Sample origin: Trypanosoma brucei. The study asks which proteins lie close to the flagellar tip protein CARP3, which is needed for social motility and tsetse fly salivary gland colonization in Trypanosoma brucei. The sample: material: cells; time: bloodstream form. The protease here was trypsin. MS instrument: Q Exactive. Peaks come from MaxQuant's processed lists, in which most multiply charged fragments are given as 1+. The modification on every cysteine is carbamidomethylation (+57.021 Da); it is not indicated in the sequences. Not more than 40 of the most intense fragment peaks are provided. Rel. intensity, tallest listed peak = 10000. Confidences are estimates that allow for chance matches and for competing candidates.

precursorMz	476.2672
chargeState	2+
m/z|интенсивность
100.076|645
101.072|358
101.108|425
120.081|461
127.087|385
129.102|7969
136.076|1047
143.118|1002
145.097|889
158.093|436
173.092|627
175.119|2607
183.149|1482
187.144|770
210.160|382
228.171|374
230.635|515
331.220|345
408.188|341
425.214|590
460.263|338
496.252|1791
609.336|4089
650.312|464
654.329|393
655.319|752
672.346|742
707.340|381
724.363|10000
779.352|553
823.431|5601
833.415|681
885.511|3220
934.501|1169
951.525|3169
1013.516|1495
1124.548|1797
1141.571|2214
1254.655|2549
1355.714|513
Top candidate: KVDLASYR
Confidence: 0.99
Elemental formula: C42H70N12O13
Precursor error: +1.4 ppm
Bonds covered: 6 of 7
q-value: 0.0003
Precursor neutral mass: 950.520 Da
Residues whose order the peaks leave open: S6-Y7
Peak assignments:
724.363 y6+
823.431 y7+
609.336 y5+
951.525 parent+
175.119 y1+
496.252 y4+
136.076 imm Y
425.214 y3+
158.093 y1-NH3+
101.108 a1+
210.160 b2-H2O+
707.340 y6-NH3+
228.171 b2+
408.188 y3-NH3+